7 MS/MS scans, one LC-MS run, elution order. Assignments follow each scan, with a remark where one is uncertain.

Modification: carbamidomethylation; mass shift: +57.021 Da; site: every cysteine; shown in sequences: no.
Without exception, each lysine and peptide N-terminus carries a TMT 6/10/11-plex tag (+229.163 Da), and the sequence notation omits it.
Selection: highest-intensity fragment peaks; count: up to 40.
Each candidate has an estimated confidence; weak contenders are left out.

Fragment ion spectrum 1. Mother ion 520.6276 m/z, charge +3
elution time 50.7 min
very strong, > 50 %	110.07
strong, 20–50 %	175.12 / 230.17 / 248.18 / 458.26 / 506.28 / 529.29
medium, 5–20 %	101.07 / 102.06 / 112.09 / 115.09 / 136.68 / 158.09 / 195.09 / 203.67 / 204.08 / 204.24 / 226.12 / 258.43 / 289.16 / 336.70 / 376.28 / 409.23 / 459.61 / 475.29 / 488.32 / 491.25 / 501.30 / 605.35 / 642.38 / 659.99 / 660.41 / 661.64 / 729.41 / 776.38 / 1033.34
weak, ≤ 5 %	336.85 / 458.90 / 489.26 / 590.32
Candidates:
1. NNAISPQVPPHR with an M+1 precursor, 0.99
Mods: only the fixed ones | Cleavages seen: 8 of 11 | From protein: Thrombospondin type-1 domain-containing protein 4 (Thsd4, Q3UTY6) | Location: 530-541 | Stretches of unproven order: N1-N2, P6-Q7, P10-H11
Interpreted peaks: 110.07 = Imm-H, 506.28 = y4, 529.29 = b3, 175.12 = y1, 230.17 = intact tag, 458.26 = b2, 226.12 = internal PQ, 642.38 = b4, 729.41 = b5, 501.30 = a3, 101.07 = Imm-Q, 409.23 = y3, 605.35 = y5, 112.09 = Imm-R-NH3, 158.09 = y1-NH3, 489.26 = y4-NH3

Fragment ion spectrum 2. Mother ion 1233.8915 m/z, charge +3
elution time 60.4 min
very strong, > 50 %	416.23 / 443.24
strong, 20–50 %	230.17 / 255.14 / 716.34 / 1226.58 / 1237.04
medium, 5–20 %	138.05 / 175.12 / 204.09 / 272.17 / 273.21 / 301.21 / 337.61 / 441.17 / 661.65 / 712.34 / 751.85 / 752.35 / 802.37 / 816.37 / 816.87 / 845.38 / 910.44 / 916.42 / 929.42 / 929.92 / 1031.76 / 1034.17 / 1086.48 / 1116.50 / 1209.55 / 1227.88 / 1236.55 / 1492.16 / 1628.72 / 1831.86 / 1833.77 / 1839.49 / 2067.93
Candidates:
1. ADGAGDEAAERTEEPESPESVDQTSPTPGDGNPR with an M+2 precursor, 0.90
Mods: only the fixed ones | Cleavages seen: 15 of 33 | From protein: Solute carrier family 12 member 7 (Slc12a7, Q9WVL3) | Location: 14-47 | Stretches of unproven order: G3-D6, A9-E10, R11-E13, P15-E16, S17-D22, Q23-S25, P26-T27, P28-D30, G31-N32
Interpreted peaks: 443.24 = y4, 416.23 = b2, 716.34 = b6, 230.17 = intact tag, 1226.58 = y12, 1237.04 = b22++ isotope, 255.14 = y2-NH3, 272.17 = y2, 910.44 = y9, 712.34 = y7, 301.21 = b1, 816.87 = b14++ isotope, 175.12 = y1, 816.37 = b14++, 1236.55 = b22++, 845.38 = b7, 1209.55 = y12-NH3, 929.92 = b16++ isotope, 752.35 = b13++ isotope, 273.21 = a1, 441.17 = internal PGDGN, 916.42 = b8, 1116.50 = b10, 751.85 = b13++, 929.42 = b16++

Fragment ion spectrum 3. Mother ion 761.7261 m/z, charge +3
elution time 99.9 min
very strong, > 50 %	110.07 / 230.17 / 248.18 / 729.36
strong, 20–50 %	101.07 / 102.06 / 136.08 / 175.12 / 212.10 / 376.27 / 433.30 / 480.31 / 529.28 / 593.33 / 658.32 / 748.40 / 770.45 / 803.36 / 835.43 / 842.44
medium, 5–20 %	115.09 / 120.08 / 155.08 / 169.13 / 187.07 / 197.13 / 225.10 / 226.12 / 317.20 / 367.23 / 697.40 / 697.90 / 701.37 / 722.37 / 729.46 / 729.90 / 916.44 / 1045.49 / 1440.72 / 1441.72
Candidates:
1. SPDEALPGGLGSHSPYALER with an M+1 precursor, 0.90
Mods: only the fixed ones | Cleavages seen: 8 of 19 | From protein: Protein PRRC2B (Prrc2b, Q7TPM1) | Location: 793-812 | Stretches of unproven order: P2-D3, P7-H13, P15-E19
Interpreted peaks: 230.17 = intact tag, 729.36 = b5, 110.07 = Imm-H, 136.08 = Imm-Y, 175.12 = y1, 658.32 = b4, 748.40 = y6, 842.44 = b6, 102.06 = Imm-E, 529.28 = b3, 212.10 = internal PGG, 835.43 = y7, 317.20 = b1, 1441.72 = y14 isotope, 701.37 = a5, 1440.72 = y14

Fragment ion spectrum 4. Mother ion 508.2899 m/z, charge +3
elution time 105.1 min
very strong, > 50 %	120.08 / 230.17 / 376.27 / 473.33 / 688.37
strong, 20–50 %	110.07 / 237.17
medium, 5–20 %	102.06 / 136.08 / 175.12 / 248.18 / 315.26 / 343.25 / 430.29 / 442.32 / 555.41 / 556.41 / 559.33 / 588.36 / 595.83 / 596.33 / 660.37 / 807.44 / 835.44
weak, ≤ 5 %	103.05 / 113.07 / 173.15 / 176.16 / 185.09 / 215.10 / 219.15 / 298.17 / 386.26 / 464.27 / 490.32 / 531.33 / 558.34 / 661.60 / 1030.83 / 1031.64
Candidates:
1. LSEEFVDPK with an M+1 precursor, 0.99
Mods: only the fixed ones | Cleavages seen: 8 of 8 | From protein: Vang-like protein 2 (Vangl2, Q91ZD4) | Location: 499-507 | Stretches of unproven order: none
Interpreted peaks: 120.08 = Imm-F, 473.33 = y2, 230.17 = intact tag, 688.37 = b4, 376.27 = y1, 237.17 = y2++, 559.33 = b3, 343.25 = b1, 660.37 = a4, 835.44 = b5, 807.44 = a5, 102.06 = Imm-E, 430.29 = b2, 315.26 = a1, 588.36 = y3, 215.10 = internal VD, 531.33 = a3

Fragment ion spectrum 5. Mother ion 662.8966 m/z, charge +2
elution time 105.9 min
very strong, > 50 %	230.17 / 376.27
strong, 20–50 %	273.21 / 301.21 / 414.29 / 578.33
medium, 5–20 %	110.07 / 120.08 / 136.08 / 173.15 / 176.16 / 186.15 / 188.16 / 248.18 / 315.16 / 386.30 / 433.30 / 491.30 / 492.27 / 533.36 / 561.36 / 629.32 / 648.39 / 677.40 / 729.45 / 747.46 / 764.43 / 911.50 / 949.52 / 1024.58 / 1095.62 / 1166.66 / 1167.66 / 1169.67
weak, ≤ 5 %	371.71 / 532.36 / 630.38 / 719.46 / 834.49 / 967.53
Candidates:
1. ALFSVSDK, 0.99
Mods: only the fixed ones | Mass error: -1.3 ppm | Cleavages seen: 7 of 7 | From protein: Bifunctional purine biosynthesis protein ATIC (Atic, Q9CWJ9) | Location: 7-14 | Stretches of unproven order: none
Interpreted peaks: 230.17 = intact tag, 376.27 = y1, 301.21 = b1, 414.29 = b2, 273.21 = a1, 578.33 = y3, 648.39 = b4, 561.36 = b3, 764.43 = y5, 911.50 = y6, 949.52 = b7, 386.30 = a2, 1024.58 = y7, 677.40 = y4, 747.46 = b5, 120.08 = Imm-F, 533.36 = a3, 491.30 = y2, 729.45 = b5-H2O, 630.38 = b4-H2O, 834.49 = b6, 719.46 = a5

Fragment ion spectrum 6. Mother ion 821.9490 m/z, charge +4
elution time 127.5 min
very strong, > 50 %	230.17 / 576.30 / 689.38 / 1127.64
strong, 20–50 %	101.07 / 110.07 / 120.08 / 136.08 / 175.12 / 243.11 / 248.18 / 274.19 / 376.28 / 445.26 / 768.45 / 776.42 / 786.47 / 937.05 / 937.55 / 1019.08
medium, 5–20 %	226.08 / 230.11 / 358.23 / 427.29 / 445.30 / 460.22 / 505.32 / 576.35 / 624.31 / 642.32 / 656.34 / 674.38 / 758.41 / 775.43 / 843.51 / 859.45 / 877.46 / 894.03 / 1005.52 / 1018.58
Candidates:
1. QSMLSTQNQYSTLSKPAALTGTLEVR with an M+2 precursor, 0.98
Mods: only the fixed ones | Cleavages seen: 15 of 25 | From protein: Serine/threonine-protein kinase N2 (Pkn2, Q8BWW9) | Location: 308-333 | Stretches of unproven order: N8-Q9, S11-L13, S14-K15, P16-L19, G21-E24
Interpreted peaks: 230.17 = intact tag, 689.38 = b4, 576.30 = b3, 1127.64 = y11, 937.55 = y16++ isotope, 776.42 = b5, 274.19 = y2, 136.08 = Imm-Y, 175.12 = y1, 1019.08 = y17++ isotope, 937.05 = y16++, 786.47 = y13++, 101.07 = Imm-Q, 243.11 = internal QN, 445.26 = b2, 758.41 = b5-H2O, 877.46 = b6, 1005.52 = b7, 427.29 = internal SK-H2O, 859.45 = b6-H2O, 358.23 = b1, 445.30 = internal SK, 775.43 = y7, 1018.58 = y17++, 230.11 = internal TQ, 674.38 = y6

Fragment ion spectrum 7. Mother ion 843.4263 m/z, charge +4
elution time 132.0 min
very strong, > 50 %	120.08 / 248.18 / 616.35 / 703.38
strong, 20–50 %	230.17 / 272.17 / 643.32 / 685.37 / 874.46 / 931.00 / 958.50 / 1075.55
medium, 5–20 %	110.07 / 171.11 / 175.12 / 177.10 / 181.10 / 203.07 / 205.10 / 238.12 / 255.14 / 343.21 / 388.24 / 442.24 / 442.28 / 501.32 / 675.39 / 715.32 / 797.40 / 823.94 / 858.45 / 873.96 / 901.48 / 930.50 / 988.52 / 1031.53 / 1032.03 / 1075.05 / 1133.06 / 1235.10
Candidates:
1. SAVTDPDLGHDGRVSSHCELESSSELK, 0.40
2. QNAVTDLSTEAVGVAIAAPPSEGEANAELCR with an M+1 precursor, 0.20
Different peptides fit this precursor.
Interpreted peaks for the first candidate: 703.38 = b5, 230.17 = intact tag, 685.37 = b5-H2O, 110.07 = Imm-H, 675.39 = a5, 388.24 = b2

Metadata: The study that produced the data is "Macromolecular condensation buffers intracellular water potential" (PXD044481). Origin (species): Mus musculus. The protease here was trypsin. Instrument: Q Exactive (fragmentation by HCD).